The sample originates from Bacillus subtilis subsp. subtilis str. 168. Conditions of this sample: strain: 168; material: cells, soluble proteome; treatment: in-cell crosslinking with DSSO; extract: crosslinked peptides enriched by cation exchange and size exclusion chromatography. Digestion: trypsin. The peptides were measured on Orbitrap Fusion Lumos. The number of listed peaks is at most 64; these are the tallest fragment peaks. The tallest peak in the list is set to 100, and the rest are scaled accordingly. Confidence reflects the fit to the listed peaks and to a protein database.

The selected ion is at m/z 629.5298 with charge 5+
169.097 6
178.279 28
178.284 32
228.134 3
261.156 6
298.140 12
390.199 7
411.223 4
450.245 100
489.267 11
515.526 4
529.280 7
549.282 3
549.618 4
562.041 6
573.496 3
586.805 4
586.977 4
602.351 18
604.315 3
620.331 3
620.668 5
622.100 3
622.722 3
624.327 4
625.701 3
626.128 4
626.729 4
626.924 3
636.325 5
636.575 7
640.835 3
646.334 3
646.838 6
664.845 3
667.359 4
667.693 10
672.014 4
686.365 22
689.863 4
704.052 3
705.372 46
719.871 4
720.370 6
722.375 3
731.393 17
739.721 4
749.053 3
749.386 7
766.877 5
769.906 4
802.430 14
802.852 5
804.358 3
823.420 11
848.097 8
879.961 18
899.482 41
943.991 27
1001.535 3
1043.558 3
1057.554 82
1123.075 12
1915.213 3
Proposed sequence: KVSHLPDDQFLDHIIQLGGMPAELVENK
Confidence in the match: high, 99%
Elemental formula: C140H223N37O43S
Calculated monoisotopic mass: 3142.6121 Da
Precursor error: +0.2 ppm
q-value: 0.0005
Organism: Bacillus subtilis
Order not fixed by the main ion series: K1-L11, D12-H13, N27-K28
Peak annotations:
- int. PA, 169.097
- int. LGG, 228.134
- y2, 261.156
- int. PAE, 298.140
- y3, 390.199
- int. PAEL, 411.223
- y8^2, 450.245
- y4, 489.267
- b14^3, 549.282
- b14^3 isotope, 549.618
- b15^3, 586.977
- y5, 602.351
- p-17^5, 626.128
- b11^2, 640.835
- b17^3, 667.359
- b18^3, 686.365
- b19^3, 705.372
- y6, 731.393
- b20^3, 749.053
- b20^3 isotope, 749.386
- b13^2, 766.877
- y7, 802.430
- b14^2, 823.420
- b23^3, 848.097
- b15^2, 879.961
- y8, 899.482
- b16^2, 943.991
- b19^2, 1057.554
- b20^2, 1123.075